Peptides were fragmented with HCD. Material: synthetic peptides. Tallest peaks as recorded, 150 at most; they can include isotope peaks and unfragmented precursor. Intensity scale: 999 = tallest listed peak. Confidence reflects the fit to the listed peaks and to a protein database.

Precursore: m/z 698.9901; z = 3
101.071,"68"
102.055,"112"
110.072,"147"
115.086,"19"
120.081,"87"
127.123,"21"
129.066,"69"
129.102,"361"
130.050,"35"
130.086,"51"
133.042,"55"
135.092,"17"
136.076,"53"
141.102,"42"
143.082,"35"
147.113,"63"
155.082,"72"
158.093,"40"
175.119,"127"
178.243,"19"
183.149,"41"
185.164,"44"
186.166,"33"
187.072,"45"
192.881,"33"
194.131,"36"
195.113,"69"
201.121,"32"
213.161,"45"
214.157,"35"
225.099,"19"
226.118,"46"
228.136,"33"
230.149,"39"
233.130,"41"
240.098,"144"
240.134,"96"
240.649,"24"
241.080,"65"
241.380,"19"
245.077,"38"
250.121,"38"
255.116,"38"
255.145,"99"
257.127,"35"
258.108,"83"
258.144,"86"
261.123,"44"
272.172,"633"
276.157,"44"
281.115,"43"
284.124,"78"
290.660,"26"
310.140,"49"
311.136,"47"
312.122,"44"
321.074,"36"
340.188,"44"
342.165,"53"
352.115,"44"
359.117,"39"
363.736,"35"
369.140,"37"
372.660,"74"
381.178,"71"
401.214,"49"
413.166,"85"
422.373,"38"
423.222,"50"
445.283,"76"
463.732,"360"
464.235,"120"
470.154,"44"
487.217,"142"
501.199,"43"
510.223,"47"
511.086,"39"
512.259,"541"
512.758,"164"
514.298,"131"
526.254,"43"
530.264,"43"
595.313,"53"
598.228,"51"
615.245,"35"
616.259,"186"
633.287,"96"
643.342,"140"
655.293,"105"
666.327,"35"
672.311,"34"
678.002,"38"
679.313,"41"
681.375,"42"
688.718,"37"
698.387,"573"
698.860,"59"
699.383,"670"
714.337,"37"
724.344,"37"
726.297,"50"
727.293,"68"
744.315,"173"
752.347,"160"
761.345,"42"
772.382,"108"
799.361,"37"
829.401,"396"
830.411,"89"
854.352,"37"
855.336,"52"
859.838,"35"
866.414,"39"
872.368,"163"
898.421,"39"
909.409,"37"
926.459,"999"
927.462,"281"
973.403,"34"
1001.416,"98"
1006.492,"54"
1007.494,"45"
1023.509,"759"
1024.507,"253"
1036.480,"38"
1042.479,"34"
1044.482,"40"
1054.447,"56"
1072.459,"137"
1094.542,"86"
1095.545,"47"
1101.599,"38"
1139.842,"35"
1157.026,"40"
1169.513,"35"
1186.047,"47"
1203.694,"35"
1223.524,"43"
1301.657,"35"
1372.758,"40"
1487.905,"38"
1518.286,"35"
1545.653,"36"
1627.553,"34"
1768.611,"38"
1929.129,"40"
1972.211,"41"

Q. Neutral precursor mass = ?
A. 2093.948 Da, from (m/z − 1.00728) × 3.

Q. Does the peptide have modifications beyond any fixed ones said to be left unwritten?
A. No.

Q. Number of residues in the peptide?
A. Length: 19 residues.

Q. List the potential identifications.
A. KEGGDEQQEAPPGEELEPR [99%]

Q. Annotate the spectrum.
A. 175.119 is y1 | 272.172 is y2 | 401.214 is y3 | 514.298 is y4 | 643.342 is y5 | 772.382 is y6 | 829.401 is y7 | 926.459 is y8 | 463.732 is y8++ | 1023.509 is y9 | 512.259 is y9++ | 1094.542 is y10 | 258.144 is b2 | 487.217 is b5 | 616.259 is b6 | 744.315 is b7 | 372.660 is b7++ | 872.368 is b8 | 1001.416 is b9 | 1072.459 is b10 | 1169.513 is b11 | 158.093 is y1-NH3 | 255.145 is y2-NH3 | 1006.492 is y9-NH3 | 240.134 is b2-H2O | 726.297 is b7-H2O | 727.293 is b7-NH3 | 855.336 is b8-NH3 | 1054.447 is b10-H2O | 230.149 is a2 | 155.082 is int PG | 187.072 is int EG | 195.113 is int PP | 240.098 is int EQ-H2O | 245.077 is int DE | 258.108 is int EQ | 284.124 is int PGE | 340.188 is int LEP | 359.117 is int EGGD | 381.178 is int PPGE | 413.166 is int PGEE | 526.254 is int PGEEL | 655.293 is int PGEELE | 101.071 is immonium Q | 102.055 is immonium E | 464.235 is y8++ isotope | 512.758 is y9++ isotope | 830.411 is y7 isotope | 927.462 is y8 isotope | 1007.494 is y9-NH3 isotope | 1024.507 is y9 isotope | 1095.545 is y10 isotope